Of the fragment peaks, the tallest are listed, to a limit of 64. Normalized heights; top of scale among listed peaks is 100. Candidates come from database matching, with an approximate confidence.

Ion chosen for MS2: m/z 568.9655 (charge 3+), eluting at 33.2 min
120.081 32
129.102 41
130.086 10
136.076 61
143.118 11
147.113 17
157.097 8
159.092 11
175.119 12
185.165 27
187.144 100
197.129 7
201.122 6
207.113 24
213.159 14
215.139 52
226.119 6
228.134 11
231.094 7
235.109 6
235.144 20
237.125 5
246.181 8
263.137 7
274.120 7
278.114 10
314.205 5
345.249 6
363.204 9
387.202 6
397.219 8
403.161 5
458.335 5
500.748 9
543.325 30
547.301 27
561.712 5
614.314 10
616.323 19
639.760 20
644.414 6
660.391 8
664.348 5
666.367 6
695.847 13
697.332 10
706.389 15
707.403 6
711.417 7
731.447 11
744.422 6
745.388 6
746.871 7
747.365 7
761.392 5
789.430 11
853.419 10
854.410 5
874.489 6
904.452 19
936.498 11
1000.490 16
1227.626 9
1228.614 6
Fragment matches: 175.119 y_1, 185.165 a_2, 213.159 b_2, 616.323 y_5, 697.332 y_11^2+, 744.422 y_6, 746.871 y_12^2+
Candidate sequences:
  LVVMMC[Carbamidomethyl]NLKPVNMR (confidence 0.85)
  anything else (confidence 0.15)
Source protein: Tyrosine--tRNA ligase (PMEA_00009030, A0AAU9WPR4); Residues: 467-480

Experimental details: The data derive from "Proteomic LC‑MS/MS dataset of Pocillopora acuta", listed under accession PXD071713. The sample was obtained from Pocillopora acuta. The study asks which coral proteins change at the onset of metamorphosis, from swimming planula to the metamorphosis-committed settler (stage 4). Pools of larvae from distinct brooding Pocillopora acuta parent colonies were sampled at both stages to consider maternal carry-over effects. Sample details: material: whole larvae (pool of 10); time: stage 4 settler. Digestion of the proteins employed trypsin. How were the spectra acquired? On Q Exactive HF, using HCD.